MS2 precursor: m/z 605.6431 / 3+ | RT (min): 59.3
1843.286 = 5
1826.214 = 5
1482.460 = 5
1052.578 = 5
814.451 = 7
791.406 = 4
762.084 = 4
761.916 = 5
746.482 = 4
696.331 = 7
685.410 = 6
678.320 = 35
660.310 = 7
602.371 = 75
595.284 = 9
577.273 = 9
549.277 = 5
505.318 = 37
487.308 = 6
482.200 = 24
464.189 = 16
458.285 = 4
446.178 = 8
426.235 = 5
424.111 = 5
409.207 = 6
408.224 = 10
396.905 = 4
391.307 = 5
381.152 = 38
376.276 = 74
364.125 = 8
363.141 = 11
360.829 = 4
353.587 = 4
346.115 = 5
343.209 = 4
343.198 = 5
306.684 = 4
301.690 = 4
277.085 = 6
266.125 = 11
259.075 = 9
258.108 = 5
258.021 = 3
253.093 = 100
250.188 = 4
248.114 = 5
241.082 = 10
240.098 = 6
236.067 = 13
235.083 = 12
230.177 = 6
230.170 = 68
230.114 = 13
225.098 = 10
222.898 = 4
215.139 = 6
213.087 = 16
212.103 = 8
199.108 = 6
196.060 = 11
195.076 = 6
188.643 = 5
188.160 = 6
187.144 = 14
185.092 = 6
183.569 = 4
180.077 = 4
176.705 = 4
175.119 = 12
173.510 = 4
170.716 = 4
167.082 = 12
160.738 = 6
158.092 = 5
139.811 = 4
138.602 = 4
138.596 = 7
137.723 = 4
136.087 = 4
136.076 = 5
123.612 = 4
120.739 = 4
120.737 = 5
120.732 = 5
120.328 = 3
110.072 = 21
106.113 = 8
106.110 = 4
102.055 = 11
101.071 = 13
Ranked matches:
1) DHQTLTIQEM(ox)PEK(tmt) (0.99)
Modifications: oxidation on M10 and a TMT 6/10/11-plex tag on K13 | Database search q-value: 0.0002 | Species: Drosophila melanogaster | Observed mass: 1813.907 Da
Peak annotations: 376.276 [y1], 188.643 [y1++], 505.318 [y2], 602.371 [y3], 301.690 [y3++], 253.093 [b2], 381.152 [b3], 482.200 [b4], 595.284 [b5], 696.331 [b6], 487.308 [y2-H2O], 685.410 [y4-CH4SO], 814.451 [y5-CH4SO], 235.083 [b2-H2O], 363.141 [b3-H2O], 364.125 [b3-NH3], 464.189 [b4-H2O], 577.273 [b5-H2O], 678.320 [b6-H2O], 791.406 [b7-H2O], 225.098 [a2], 187.144 [int TL-CO], 212.103 [int QT-H2O], 215.139 [int TL], 230.114 [int QT], 240.098 [int QE-H2O], 258.108 [int QE], 259.075 [int EM(ox)-H2O], 266.125 [int HQ], 277.085 [int EM(ox)], 343.198 [int QTL], 101.071 [immonium Q], 102.055 [immonium E], 110.072 [immonium H], 230.170 [tag ion]

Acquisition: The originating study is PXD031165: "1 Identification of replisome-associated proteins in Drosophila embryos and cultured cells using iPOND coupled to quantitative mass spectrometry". Taxon: Drosophila melanogaster. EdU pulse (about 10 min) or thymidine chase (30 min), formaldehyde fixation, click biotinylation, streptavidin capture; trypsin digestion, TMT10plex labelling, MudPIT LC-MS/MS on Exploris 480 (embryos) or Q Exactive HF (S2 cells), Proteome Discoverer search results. Sample conditions: material: whole embryos; time: 3-5 h after egg laying (post-MZT); extract: iPOND streptavidin pull-down of EdU-labelled nascent chromatin; multiplexed conditions: EdU pulse and thymidine chase replicates. Digestion protease: trypsin. Fragmented by HCD.